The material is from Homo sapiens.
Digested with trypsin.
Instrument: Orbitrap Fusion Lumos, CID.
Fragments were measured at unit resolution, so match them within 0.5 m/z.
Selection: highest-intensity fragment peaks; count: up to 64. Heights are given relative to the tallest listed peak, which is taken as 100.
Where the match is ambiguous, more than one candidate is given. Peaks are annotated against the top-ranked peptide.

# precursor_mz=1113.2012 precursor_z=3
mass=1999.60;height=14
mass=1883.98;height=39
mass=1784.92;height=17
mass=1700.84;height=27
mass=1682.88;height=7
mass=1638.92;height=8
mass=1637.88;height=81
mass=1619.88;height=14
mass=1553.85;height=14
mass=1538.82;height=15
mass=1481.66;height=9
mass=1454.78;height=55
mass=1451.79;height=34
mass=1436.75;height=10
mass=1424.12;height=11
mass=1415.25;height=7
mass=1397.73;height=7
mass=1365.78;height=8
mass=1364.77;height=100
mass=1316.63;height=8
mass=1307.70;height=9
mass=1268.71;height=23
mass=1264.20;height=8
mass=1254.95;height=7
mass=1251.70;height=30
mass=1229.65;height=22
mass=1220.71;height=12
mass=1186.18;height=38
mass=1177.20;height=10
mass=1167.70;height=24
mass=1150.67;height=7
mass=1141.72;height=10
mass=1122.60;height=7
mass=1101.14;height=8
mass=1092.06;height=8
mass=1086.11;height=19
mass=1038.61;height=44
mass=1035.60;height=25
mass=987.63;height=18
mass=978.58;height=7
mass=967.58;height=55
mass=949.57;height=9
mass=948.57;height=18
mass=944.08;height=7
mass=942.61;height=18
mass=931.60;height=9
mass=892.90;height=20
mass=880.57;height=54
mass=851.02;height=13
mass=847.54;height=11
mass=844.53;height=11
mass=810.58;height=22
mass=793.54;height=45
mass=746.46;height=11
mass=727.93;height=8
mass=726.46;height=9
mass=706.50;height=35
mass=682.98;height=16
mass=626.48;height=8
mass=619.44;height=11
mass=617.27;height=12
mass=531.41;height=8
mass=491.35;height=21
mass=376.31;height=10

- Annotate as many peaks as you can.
  376.31 y1
491.35 y2
619.44 y3
706.50 y4
793.54 y5
880.57 y6
967.58 y7
1038.61 y8
1167.70 y9
1268.71 y10
1397.73 y11
1454.78 y12
727.93 y12^2+
1553.85 y13
1700.84 y14
851.02 y14^2+
944.08 y16^2+
987.63 y17^2+
531.41 b3
746.46 b5
847.54 b6
948.57 b7
1122.60 b9
1251.70 b10
1364.77 b11
682.98 b11^2+
1451.79 b12
726.46 b12^2+
1538.82 b13
1637.88 b14
1784.92 b15
892.90 b15^2+
1883.98 b16
942.61 b16^2+
1086.11 b19^2+
1186.18 b21^2+
1229.65 b22^2+
1316.63 b24^2+
1424.12 b26^2+
1436.75 y12-18
1682.88 y14-18
978.58 y17-18^2+
931.60 b7-17
1619.88 b14-18
810.58 b14-18^2+
1141.72 b20-18^2+
1177.20 b21-18^2+
1220.71 b22-18^2+
1264.20 b23-18^2+
1307.70 b24-18^2+
1415.25 b26-18^2+
1035.60 b8 or b18^2+
1365.78 b11 13C
1638.92 b14 13C

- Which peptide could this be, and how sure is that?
  [+229.1629]-ETASQTTSSEISSVM[+15.9949]VGETEASSSSQDK[+229.1629], 0.99

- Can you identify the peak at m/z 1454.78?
  The peak at m/z 1454.78 is assigned to y12, which represents the last 12 residues (GETEASSSSQDK), charge 1+.

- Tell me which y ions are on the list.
  y1, y2, y3, y4, y5, y6, y7, y8, y9, y10, y11, y12, y13, y14, y16 and y17.

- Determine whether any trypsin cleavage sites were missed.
  No.

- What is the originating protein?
  Serine/threonine-protein phosphatase 4 regulatory subunit 2 (PPP4R2, Q9NY27), residues 258 to 285.